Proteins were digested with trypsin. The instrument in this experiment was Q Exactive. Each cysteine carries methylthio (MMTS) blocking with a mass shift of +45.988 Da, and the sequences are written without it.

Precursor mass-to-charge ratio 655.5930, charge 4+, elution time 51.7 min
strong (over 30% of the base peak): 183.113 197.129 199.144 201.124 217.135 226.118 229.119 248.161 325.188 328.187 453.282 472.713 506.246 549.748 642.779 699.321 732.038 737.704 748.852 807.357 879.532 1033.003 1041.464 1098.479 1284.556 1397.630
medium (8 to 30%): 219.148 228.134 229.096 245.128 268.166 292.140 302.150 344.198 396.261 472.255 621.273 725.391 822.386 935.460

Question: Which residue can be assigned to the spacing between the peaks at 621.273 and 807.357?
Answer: Gap 186.084: tryptophan (W), residue mass 186.079.

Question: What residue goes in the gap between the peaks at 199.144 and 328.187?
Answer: The residue mass of glutamate (E) is 129.043, which matches the gap of 129.043.

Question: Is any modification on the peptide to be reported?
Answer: None.

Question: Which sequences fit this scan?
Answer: VVEVKPVAGPFVLGEGPHWDEETK (99%)

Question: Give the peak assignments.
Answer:
ion	m/z
int PV	197.129
b2	199.144
int VE-CO	201.124
int PF-CO	217.135
int AGP	226.118
int VAG	228.134
int VE	229.119
int PF	245.128
y2	248.161
int PVA	268.166
int GPH	292.140
int GPF	302.150
int PVAG	325.188
b3	328.187
int PFV	344.198
int KPVA	396.261
y7^2	472.713
y4	506.246
y9^2	549.748
y5	621.273
y11^2	642.779
y12^2	699.321
y13^2	748.852
y6	807.357
y14^2	822.386
b9	879.532
y19^2	1033.003
y8	1041.464
y9	1098.479
y11	1284.556
y12	1397.630

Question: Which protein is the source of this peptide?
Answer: Regucalcin-like (LOC103519478, A0A3Q0JE89), residues 2 to 25.

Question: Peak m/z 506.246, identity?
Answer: You are looking at y4 at m/z 506.246, which corresponds to the last 4 residues (EETK), charge 1+.